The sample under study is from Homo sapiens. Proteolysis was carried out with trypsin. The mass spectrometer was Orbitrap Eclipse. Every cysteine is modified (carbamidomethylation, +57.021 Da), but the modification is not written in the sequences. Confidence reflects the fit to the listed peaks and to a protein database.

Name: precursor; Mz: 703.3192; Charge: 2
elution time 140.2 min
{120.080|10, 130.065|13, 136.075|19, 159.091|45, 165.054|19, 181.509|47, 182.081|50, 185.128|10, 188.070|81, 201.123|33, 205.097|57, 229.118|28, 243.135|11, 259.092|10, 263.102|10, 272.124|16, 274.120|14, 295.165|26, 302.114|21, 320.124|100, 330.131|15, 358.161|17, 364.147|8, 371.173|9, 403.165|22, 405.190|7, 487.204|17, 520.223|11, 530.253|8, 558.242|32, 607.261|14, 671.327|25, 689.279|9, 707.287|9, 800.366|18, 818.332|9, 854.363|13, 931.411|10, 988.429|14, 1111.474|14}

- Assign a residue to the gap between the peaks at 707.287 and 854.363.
  The match is phenylalanine (F): gap 147.076, residue mass 147.068.

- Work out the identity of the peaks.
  {"y1+": 182.081, "y2+": 295.165, "b2+": 263.102, "b3+": 364.147, "b6+": 707.287, "b7+": 854.363, "b9+": 1111.474, "b6-H2O+": 689.279, "FWA internal": 405.190, "imm(F)": 120.080, "imm(Y)": 136.075, "imm(W)": 159.091}

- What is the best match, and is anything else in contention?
  FDTVEDFWALY
Confidence: confident, 99%
Other contenders: none found